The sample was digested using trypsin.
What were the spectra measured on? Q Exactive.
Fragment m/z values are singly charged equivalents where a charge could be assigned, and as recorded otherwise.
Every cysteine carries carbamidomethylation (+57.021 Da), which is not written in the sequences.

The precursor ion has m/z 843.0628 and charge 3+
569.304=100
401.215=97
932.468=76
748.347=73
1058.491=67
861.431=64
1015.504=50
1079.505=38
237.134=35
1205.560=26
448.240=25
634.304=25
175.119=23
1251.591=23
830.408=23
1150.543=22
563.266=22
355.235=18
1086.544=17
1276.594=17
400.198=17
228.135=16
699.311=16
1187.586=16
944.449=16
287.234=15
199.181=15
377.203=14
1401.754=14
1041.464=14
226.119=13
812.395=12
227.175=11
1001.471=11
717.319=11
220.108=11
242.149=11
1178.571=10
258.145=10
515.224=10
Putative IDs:
1. VHYDTTLNGGFATAM(ox)ALNADATEK 99%
Mods: oxidation on M15 | Theoretical neutral mass: 2526.1697 Da | Precursor error: -1.2 ppm | Explained intensity: 69% | Bonds covered: 19 of 23 | Neutral mass: 2526.167 Da | Stretches of unproven order: V1-H2, T22-K24
Fragment annotation:
m/z 228.14: internal LN
m/z 237.13: b2
m/z 258.15: y2-H2O
m/z 377.20: y3
m/z 400.20: b3
m/z 448.24: y4
m/z 515.22: b4
m/z 563.27: y5
m/z 634.30: y6
m/z 699.31: b6-H2O
m/z 717.32: b6
m/z 748.35: y7
m/z 812.40: b7-H2O
m/z 830.41: b7
m/z 861.43: y8
m/z 932.47: y9
m/z 944.45: b8
m/z 1001.47: b9
m/z 1015.50: y10-CH4SO
m/z 1041.46: b10-NH3
m/z 1058.49: b10
m/z 1079.51: y10
m/z 1086.54: y11-CH4SO
m/z 1150.54: y11
m/z 1187.59: y12-CH4SO
m/z 1205.56: b11
m/z 1251.59: y12
m/z 1276.59: b12